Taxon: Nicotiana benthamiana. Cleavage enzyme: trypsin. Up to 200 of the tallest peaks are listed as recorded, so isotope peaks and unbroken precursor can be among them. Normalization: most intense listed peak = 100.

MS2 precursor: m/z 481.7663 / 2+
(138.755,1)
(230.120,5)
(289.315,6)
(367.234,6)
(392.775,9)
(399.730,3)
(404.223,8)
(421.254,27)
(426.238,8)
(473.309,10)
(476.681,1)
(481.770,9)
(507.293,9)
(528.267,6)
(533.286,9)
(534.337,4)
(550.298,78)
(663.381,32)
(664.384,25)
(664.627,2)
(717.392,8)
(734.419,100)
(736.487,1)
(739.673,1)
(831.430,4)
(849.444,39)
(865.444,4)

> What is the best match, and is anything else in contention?
LDALEVFR (99%)

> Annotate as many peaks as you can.
421.25 = y3, 550.30 = y4, 663.38 = y5, 734.42 = y6, 849.44 = y7, 717.39 = y6-NH3, 831.43 = y7-H2O, 481.77 = precursor 2+, 664.38 = y5 13C